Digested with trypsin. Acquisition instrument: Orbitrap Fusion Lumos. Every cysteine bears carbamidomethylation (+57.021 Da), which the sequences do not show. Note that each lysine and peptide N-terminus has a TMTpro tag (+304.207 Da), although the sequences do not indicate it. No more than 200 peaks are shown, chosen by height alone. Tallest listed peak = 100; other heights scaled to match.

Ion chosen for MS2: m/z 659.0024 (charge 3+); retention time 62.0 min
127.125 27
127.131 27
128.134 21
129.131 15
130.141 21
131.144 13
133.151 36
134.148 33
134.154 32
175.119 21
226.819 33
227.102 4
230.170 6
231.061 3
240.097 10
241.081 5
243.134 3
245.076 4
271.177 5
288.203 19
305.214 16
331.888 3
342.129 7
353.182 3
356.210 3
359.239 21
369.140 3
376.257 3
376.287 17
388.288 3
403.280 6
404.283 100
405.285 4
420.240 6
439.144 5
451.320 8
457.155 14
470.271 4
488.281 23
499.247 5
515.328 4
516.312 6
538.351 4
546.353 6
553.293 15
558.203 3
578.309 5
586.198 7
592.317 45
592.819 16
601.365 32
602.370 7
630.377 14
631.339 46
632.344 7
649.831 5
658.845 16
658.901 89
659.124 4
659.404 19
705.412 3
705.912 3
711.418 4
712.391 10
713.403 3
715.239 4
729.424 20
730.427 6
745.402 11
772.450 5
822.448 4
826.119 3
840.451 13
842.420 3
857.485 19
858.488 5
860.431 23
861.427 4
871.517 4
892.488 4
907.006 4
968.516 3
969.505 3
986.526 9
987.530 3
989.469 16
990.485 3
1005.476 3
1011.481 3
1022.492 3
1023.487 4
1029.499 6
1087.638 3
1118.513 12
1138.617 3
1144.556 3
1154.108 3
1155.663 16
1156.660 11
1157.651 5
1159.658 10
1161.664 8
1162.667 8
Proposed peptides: {"VPEDDEEQQLEALR": "99%"}
Elemental formula: C77[13C]7H136N20[15N]2O32
Monoisotopic mass: 1973.9867 Da
Precursor error: -0.6 ppm
Bond coverage: 12 of 13
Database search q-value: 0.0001
Measured neutral mass: 1973.985 Da
Stretches of unproven order: P2-E3
Peak assignments:
mz,ion
175.119,y(1)
288.203,y(2)
359.239,y(3)
488.281,y(4)
601.365,y(5)
729.424,y(6)
857.485,y(7)
986.526,y(8)
404.283,b(1)
630.377,b(3)
745.402,b(4)
860.431,b(5)
989.469,b(6)
1118.513,b(7)
271.177,y(2)-NH3
470.271,y(4)-H2O
711.418,y(6)-H2O
712.391,y(6)-NH3
356.210,y(6)-H2O++
840.451,y(7)-NH3
420.240,y(7)-H2O++
968.516,y(8)-H2O
969.505,y(8)-NH3
842.420,b(5)-H2O
376.287,a(1)
227.102,int. PE
231.061,int. DD
243.134,int. LE
245.076,int. ED
342.129,int. PED
457.155,int. PEDD
499.247,int. EQQL
586.198,int. PEDDE
715.239,int. PEDDEE
305.214,cleaved tag
127.125,tag reporter
127.131,tag reporter
128.134,tag reporter
129.131,tag reporter
130.141,tag reporter
131.144,tag reporter
133.151,tag reporter
134.148,tag reporter
134.154,tag reporter
405.285,b(1) M+1
602.370,y(5) M+1
730.427,y(6) M+1
858.488,y(7) M+1
861.427,b(5) M+1
987.530,y(8) M+1